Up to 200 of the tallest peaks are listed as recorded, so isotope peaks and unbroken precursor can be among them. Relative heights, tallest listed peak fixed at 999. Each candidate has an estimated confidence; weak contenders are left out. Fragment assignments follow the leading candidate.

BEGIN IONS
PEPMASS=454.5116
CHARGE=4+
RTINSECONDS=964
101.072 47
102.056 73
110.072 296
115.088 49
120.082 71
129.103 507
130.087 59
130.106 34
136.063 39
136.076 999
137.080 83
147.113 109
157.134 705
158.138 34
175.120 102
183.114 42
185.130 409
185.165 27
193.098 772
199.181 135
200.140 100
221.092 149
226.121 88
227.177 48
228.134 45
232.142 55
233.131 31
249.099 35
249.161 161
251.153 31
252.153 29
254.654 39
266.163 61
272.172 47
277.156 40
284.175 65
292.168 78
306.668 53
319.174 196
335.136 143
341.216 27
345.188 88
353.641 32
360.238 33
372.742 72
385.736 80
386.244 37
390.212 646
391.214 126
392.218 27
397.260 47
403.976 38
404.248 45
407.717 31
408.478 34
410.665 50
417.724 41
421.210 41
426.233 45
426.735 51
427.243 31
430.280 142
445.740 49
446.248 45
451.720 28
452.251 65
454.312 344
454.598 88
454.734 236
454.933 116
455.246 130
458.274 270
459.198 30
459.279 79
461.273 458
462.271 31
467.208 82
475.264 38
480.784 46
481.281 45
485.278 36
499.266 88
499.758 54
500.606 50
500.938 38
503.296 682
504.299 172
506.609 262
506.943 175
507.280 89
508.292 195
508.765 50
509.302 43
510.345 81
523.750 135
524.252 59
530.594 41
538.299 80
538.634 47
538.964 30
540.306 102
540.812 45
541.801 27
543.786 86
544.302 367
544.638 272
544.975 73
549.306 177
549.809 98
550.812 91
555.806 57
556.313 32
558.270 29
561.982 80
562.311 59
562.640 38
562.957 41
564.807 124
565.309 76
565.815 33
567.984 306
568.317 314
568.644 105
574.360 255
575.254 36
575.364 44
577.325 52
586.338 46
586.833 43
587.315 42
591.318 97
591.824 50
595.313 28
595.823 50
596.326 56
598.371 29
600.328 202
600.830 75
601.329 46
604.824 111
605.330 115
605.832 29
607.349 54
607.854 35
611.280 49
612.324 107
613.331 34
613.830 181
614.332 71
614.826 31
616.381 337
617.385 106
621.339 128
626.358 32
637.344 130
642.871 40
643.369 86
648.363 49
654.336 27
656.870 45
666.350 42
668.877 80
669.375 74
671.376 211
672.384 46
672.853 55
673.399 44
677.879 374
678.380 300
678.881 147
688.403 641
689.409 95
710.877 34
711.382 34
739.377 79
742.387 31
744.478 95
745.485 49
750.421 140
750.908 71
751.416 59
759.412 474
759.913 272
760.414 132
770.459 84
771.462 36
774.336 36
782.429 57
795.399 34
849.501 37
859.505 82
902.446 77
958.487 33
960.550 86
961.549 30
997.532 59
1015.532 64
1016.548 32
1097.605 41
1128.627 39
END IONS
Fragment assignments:
- 175.120: y1
- 232.142: y2
- 319.174: y3
- 390.212: y4
- 503.296: y5
- 252.153: y5²⁺
- 616.381: y6
- 744.478: y7
- 372.742: y7²⁺
- 859.505: y8
- 960.550: y9
- 480.784: y9²⁺
- 1097.605: y10
- 549.306: y10²⁺
- 613.830: y11²⁺
- 677.879: y12²⁺
- 452.251: y12³⁺
- 759.412: y13²⁺
- 506.609: y13³⁺
- 544.302: y14³⁺
- 408.478: y14⁴⁺
- 567.984: y15³⁺
- 185.130: b2
- 461.273: b4
- 600.328: b10²⁺
- 656.870: b11²⁺
- 598.371: y6-H2O
- 540.306: y10-H2O²⁺
- 604.824: y11-H2O²⁺
- 668.877: y12-H2O²⁺
- 591.318: b10-H2O²⁺
- 648.363: b11-NH3²⁺
- 157.134: a2
- 199.181: LL-CO internal
- 227.177: LL internal
- 249.161: LY-CO internal
- 277.156: LY internal
- 292.168: YK internal
- 421.210: YKE internal
- 558.270: YKEH internal
- 102.056: immonium E
- 110.072: immonium H
- 136.076: immonium Y
- 137.080: immonium Y M+1
- 158.138: a2 M+1
- 391.214: y4 M+1
- 392.218: y4 M+2
- 504.299: y5 M+1
- 506.943: y13³⁺ M+1
- 507.280: y13³⁺ M+2
- 540.812: y10-H2O²⁺ M+1
- 544.638: y14³⁺ M+1
- 544.975: y14³⁺ M+2
- 549.809: y10²⁺ M+1
- 568.317: y15³⁺ M+1
- 591.824: b10-H2O²⁺ M+1
- 600.830: b10²⁺ M+1
- 601.329: b10²⁺ M+2
- 605.330: y11-H2O²⁺ M+1
- 605.832: y11-H2O²⁺ M+2
- 614.332: y11²⁺ M+1
- 617.385: y6 M+1
- 669.375: y12-H2O²⁺ M+1
- 678.380: y12²⁺ M+1
- 678.881: y12²⁺ M+2
- 745.485: y7 M+1
- 759.913: y13²⁺ M+1
- 760.414: y13²⁺ M+2
- 961.549: y9 M+1
Interpretation: LALYKEHTDKLLASGR
Estimated confidence: 0.99
Modified residues: none; Molecular formula: C81H135N23O24; Calculated mass: 1814.0050 Da; Explained intensity: 53%; From protein: Glutamate--tRNA ligase (gltX, A0A8S0W6P9); Residues: 87-102; Precursor neutral mass: 1814.017 Da; Residues whose order the peaks leave open: none
Likely interfering peptide: RSTIYPQMVGHTIAVHDGRK/5 at m/z 454.05, with y1 147.113, b3 345.188, y3 360.238, b4 458.274, y4 475.264, y5 612.324, b5 621.339, y7 782.429

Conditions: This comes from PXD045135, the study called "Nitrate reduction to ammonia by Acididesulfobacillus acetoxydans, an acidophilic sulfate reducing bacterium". The material is from Acididesulfobacillus acetoxydans. The digestion used trypsin. Fragmentation was carried out by HCD, with Orbitrap Exploris 480 as the instrument.